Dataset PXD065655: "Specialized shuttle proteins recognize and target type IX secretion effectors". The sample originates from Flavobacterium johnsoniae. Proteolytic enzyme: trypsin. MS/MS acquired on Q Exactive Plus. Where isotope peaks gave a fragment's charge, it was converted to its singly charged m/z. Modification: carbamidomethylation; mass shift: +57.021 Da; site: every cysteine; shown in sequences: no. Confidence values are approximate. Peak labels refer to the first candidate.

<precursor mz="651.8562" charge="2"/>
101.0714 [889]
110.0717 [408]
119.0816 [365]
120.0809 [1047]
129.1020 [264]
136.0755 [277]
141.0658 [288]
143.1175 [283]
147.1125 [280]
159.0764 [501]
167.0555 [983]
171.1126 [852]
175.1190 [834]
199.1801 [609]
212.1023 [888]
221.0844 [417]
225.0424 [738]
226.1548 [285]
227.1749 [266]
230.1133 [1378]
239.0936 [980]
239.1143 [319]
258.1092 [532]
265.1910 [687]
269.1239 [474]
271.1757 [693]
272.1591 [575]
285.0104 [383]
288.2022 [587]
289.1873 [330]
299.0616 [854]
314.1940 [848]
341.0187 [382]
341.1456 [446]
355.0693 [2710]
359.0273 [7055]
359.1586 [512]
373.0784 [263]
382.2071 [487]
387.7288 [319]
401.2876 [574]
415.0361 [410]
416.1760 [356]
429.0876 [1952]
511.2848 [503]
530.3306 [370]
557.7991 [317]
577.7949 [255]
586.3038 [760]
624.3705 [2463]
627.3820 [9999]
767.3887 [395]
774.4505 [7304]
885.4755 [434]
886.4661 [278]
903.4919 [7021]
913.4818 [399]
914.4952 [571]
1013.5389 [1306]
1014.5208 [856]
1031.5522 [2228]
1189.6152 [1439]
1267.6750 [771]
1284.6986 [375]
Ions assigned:
175.1190,y1+ +R
288.2022,y2+ +L
401.2876,y3+ +I
530.3306,y4+ +E
627.3820,y5+ +P
314.1940,y5++
774.4505,y6+ +F
387.7288,y6++
903.4919,y7+ +E
1031.5522,y8+ +Q
1189.6152,y10+ +GT
171.1126,b2+ +LG
272.1591,b3+ +T
271.1757,y2-NH3+
885.4755,y7-H2O+
886.4661,y7-NH3+
1013.5389,y8-H2O+
1014.5208,y8-NH3+
557.7991,y9-H2O++
586.3038,y10-H2O++
382.2071,b4-H2O+
143.1175,a2+
141.0658,GT-H2O internal
159.0764,GT internal
199.1801,IL-CO internal
212.1023,TQ-H2O internal
227.1749,IL internal
230.1133,TQ internal
258.1092,QE internal
341.1456,TQE-H2O internal
359.1586,TQE internal
416.1760,GTQE internal
101.0714,imm Q
120.0809,imm F
Sequences that fit:
  LGTQEFPEILR 0.99
Elemental formula: C59H95N15O18
Calculated mass: 1301.6980 Da
Precursor error: -0.1 ppm
Share of listed intensity explained: 63%
Residues whose order the peaks leave open: none